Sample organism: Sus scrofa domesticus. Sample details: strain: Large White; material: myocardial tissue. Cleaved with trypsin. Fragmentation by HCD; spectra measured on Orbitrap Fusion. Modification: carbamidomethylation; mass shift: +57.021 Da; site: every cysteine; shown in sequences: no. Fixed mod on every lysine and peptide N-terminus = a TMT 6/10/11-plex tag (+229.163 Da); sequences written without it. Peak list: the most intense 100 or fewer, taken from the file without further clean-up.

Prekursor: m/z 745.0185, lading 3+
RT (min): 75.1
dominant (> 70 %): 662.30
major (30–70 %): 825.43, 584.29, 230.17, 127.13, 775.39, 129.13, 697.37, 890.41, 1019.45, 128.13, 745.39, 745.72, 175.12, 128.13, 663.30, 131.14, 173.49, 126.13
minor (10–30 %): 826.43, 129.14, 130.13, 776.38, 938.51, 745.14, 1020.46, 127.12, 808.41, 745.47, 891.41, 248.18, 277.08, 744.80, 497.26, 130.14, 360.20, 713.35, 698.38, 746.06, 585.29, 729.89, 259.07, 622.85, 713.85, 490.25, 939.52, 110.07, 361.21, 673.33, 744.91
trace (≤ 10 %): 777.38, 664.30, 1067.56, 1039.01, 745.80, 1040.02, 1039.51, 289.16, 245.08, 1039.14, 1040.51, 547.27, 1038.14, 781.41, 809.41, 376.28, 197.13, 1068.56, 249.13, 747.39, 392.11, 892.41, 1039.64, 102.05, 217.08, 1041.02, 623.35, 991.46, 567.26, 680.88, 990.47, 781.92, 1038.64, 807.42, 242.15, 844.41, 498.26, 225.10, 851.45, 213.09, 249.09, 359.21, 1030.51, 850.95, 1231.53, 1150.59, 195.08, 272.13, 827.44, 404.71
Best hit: MEGDLN(+0.98)EM(+15.99)EIQLSHANR
Probability correct: 99%
Other possibilities: none close
Molecular formula: C88[13C]4H150N25[15N]O34S2
Matched intensity: 74%
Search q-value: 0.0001
Fragment ions: 662.30 b4, 825.43 y7, 584.29 y5, 230.17 intact tag, 127.13 tag reporter, 775.39 b5, 129.13 tag reporter, 697.37 y6, 890.41 b6, 1019.45 b7, 128.13 tag reporter, 175.12 y1, 128.13 tag reporter, 663.30 b4 M+1, 131.14 tag reporter, 126.13 tag reporter, 826.43 y7 M+1, 129.14 tag reporter, 130.13 tag reporter, 776.38 b5 M+1, 938.51 y8, 1020.46 b7 M+1, 127.12 tag reporter, 808.41 y7-NH3, 891.41 b6 M+1, 277.08 internal-EM(+15.99), 497.26 y4, 130.14 tag reporter, 360.20 y3, 698.38 y6 M+1, 585.29 y5 M+1, 259.07 internal-EM(+15.99)-H2O, 490.25 b2, 939.52 y8 M+1, 110.07 imm. H, 361.21 b1, 777.38 b5 M+2, 664.30 b4 M+2, 1067.56 y9, 289.16 y2, 245.08 internal-N(+0.98)E, 547.27 b3, 809.41 y7-NH3 M+1, 1068.56 y9 M+1, 249.13 y4^2, 747.39 a5, 392.11 internal-N(+0.98)EM(+15.99), 892.41 b6 M+2, 102.05 imm. E, 217.08 internal-N(+0.98)E-CO, 991.46 a7, 567.26 y5-NH3, 807.42 y7-H2O, 242.15 internal-IQ, 498.26 y4 M+1, 225.10 internal-SH, 249.09 internal-EM(+15.99)-CO, 1231.53 b9-CH4SO, 1150.59 y10-CH4SO, 272.13 y2-NH3, 827.44 y7 M+2, 404.71 y7-NH3^2